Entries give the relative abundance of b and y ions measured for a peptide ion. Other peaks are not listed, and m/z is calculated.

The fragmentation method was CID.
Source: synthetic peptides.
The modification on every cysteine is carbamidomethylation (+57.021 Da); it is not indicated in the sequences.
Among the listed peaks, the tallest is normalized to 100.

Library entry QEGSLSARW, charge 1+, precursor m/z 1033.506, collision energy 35
361.198:1% y2
432.235:2% y3
515.246:1% b5
519.267:2% y4
632.352:3% y5
719.383:2% y6
776.405:100% y7
829.416:34% b8
905.448:2% y8

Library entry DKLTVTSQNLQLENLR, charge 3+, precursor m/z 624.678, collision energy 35
244.129:4% b2
288.203:7% y2
322.690:6% y5²⁺
357.213:5% b3
386.719:10% y6²⁺
402.246:25% y3
437.237:2% b8²⁺
443.261:14% y7²⁺
458.261:12% b4
494.259:13% b9²⁺
500.283:8% y8²⁺
531.289:72% y4
550.801:28% b10²⁺
557.329:43% b5
564.312:14% y9²⁺
607.828:25% y10²⁺
614.830:17% b11²⁺
644.373:100% y5
658.377:87% b6
671.372:28% b12²⁺
707.886:22% y12²⁺
735.894:9% b13²⁺
745.409:7% b7
758.410:11% y13²⁺
772.431:91% y6
792.915:8% b14²⁺
814.952:10% y14²⁺
849.457:12% b15²⁺
873.468:9% b8
885.515:13% y7
987.511:16% b9
999.558:9% y8
1100.595:10% b10
1228.653:3% b11

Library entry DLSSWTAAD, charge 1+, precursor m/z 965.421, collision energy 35
377.167:1% y4
563.246:5% y5
589.262:9% b5
650.278:4% y6
690.309:23% b6
737.310:6% y7
761.346:61% b7
832.384:100% b8
850.394:3% y8

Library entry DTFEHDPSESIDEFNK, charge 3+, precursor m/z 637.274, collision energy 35
217.082:4% b2
261.156:2% y2
364.150:2% b3
373.143:2% b6²⁺
383.193:6% y6²⁺
408.224:7% y3
421.669:2% b7²⁺
426.709:7% y7²⁺
465.185:12% b8²⁺
491.230:5% y8²⁺
493.193:2% b4
529.707:24% b9²⁺
534.746:2% y9²⁺
537.267:15% y4
573.223:51% b10²⁺
583.272:13% y10²⁺
630.252:18% b5
652.294:100% y5
687.278:12% b12²⁺
709.315:6% y12²⁺
745.279:9% b6
751.799:9% b13²⁺
765.378:22% y6
773.836:6% y13²⁺
825.334:13% b14²⁺
842.332:5% b7
847.371:18% y14²⁺
852.410:27% y7
882.355:21% b15²⁺
929.364:8% b8
981.452:6% y8
1058.406:12% b9
1145.438:7% b10

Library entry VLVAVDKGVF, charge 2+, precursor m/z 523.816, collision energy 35
213.160:30% b2
265.155:22% y2
312.228:13% b3
383.265:4% b4
417.740:17% y8²⁺
474.282:9% y9²⁺
664.366:13% y6
735.404:43% y7
782.477:48% b8
834.472:100% y8

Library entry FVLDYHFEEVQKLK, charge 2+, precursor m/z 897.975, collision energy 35
260.197:2% y2
388.292:6% y3
475.255:9% b4
516.350:7% y4
526.248:2% b8²⁺
579.319:6% y9²⁺
615.419:12% y5
638.318:9% b5
640.303:2% b10²⁺
660.851:59% y10²⁺
704.333:5% b11²⁺
718.364:24% y11²⁺
744.461:17% y6
768.380:12% b12²⁺
775.377:100% b6
824.922:88% b13²⁺
873.504:25% y7
922.446:17% b7
1020.572:60% y8
1051.488:16% b8
1157.631:54% y9
1180.531:23% b9
1279.599:23% b10
1320.695:29% y10
1407.658:30% b11
1435.722:13% y11
1535.753:12% b12
1548.806:5% y12
1648.837:1% b13

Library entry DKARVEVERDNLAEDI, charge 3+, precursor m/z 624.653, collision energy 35
247.129:8% y2
376.171:1% y3
447.209:2% y4
560.293:1% y5
599.812:4% b10²⁺
656.834:3% b11²⁺
699.378:3% b6
713.376:11% b12²⁺
748.894:38% b13²⁺
813.416:100% b14²⁺
814.916:7% y14²⁺
870.929:48% b15²⁺

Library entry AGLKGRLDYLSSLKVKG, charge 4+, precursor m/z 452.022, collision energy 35
129.066:7% b2
204.134:11% y2
216.152:4% y4²⁺
242.150:9% b3
272.694:12% y5²⁺
292.187:5% b6²⁺
303.203:23% y3
316.211:16% y6²⁺
359.727:11% y7²⁺
363.213:2% b10³⁺
370.245:11% b4
392.224:4% b11³⁺
406.243:96% b8²⁺
416.269:9% y8²⁺
421.235:4% b12³⁺
427.266:4% b5
431.298:45% y4
460.273:2% y12³⁺
479.280:75% y13³⁺
487.775:75% b9²⁺
497.800:18% y9²⁺
501.628:2% b14³⁺
521.979:100% y14³⁺
534.651:21% b15³⁺
544.382:59% y5
555.314:4% y10²⁺
559.673:43% y15³⁺
577.349:36% b16³⁺
578.681:50% y16³⁺
583.367:5% b6
587.833:16% b11²⁺
611.856:5% y11²⁺
631.414:66% y6
687.891:18% b13²⁺
696.452:4% b7
718.446:43% y7
751.938:5% b14²⁺
782.464:2% y14²⁺
801.472:7% b15²⁺
811.478:4% b8
974.542:2% b9

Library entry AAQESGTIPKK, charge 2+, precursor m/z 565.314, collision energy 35
271.140:7% b3
275.208:4% y2
372.261:65% y3
400.183:9% b4
485.345:100% y4
487.215:9% b5
492.261:3% b10²⁺
494.277:23% y9²⁺
529.796:15% y10²⁺
544.236:19% b6
586.392:4% y5
643.414:22% y6
645.284:7% b7
730.446:40% y7
758.368:12% b8
859.488:30% y8
983.516:2% b10
987.547:6% y9

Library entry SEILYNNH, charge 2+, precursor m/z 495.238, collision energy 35
217.082:54% b2
270.120:3% y2
330.166:62% b3
330.659:8% y5²⁺
384.163:31% y3
387.201:36% y6²⁺
443.250:52% b4
451.722:2% y7²⁺
547.226:100% y4
606.313:18% b5
660.310:83% y5
720.356:2% b6
773.394:72% y6

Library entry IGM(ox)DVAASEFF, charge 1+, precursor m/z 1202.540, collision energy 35
433.175:6% b4
529.229:3% y4
532.244:6% b5
600.266:3% y5
603.281:15% b6
671.304:12% y6
674.318:33% b7
761.350:11% b8
770.372:4% y7
885.399:2% y8
890.392:59% b9
1032.434:3% y9
1037.461:100% b10